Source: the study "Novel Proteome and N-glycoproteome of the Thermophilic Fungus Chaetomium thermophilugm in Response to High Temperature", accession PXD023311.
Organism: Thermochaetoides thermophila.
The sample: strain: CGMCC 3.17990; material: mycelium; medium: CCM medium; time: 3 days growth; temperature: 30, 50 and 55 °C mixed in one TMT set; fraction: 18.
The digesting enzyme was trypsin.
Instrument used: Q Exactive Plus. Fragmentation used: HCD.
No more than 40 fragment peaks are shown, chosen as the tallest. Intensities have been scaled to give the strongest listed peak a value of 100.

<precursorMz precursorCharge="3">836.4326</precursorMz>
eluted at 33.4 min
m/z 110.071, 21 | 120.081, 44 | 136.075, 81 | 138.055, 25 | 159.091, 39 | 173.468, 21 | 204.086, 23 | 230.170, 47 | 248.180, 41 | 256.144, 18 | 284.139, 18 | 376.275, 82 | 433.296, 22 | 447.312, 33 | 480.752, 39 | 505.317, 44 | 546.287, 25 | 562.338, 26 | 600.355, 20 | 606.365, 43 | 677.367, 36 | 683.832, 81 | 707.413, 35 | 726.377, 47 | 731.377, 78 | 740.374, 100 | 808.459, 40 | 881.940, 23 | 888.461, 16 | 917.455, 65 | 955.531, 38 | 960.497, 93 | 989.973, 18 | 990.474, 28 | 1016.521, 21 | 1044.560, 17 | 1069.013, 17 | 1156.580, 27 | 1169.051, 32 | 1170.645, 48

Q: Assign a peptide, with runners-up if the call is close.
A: [+229.1629]-SEVADWVGTYPLPWDEGK[+229.1629]
Est. probability: 0.99
Other contenders: none

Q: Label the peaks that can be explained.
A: 960.497 -> y6, 376.275 -> y1, 136.075 -> imm. Y, 731.377 -> b5, 917.455 -> b6, 230.170 -> intact tag, 159.091 -> imm. W, 480.752 -> y6(2+), 677.367 -> y4, 1156.580 -> b9-H2O, 562.338 -> y3, 433.296 -> y2, 1016.521 -> b7, 284.139 -> PW internal, 256.144 -> PW-CO internal